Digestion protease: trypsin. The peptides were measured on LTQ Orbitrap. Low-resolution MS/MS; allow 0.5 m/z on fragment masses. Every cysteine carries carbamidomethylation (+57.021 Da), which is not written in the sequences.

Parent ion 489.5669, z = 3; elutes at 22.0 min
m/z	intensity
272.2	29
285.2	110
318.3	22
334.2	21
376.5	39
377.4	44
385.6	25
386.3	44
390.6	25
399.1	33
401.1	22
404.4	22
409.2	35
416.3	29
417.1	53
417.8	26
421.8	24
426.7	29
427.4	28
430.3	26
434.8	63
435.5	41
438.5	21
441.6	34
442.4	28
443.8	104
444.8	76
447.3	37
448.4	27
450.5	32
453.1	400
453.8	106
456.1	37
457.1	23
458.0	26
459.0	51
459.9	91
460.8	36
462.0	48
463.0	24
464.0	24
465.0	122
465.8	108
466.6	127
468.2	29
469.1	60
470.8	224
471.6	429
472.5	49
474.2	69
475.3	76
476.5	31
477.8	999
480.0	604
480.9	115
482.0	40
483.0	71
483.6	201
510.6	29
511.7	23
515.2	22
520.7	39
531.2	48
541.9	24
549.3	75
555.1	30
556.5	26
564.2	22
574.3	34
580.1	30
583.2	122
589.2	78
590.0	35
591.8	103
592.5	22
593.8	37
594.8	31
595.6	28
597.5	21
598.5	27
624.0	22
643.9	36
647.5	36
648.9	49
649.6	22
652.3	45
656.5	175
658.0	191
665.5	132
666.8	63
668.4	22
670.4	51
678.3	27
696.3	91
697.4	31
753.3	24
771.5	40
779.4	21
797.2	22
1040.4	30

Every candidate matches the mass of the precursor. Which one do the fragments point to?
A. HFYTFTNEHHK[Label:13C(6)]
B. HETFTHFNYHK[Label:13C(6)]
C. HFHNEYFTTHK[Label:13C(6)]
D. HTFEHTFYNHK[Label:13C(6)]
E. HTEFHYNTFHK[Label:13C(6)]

Choose A, HFYTFTNEHHK[Label:13C(6)].

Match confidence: 99%
Matched peaks:
285.2: b2
427.4: y3
459.9: y7++
483.6: prec-H2O+++
549.3: b4
591.8: y9++
656.5: y10-H2O++
658.0: b10++
665.5: y10++
670.4: y5
696.3: b5
697.4: b5 13C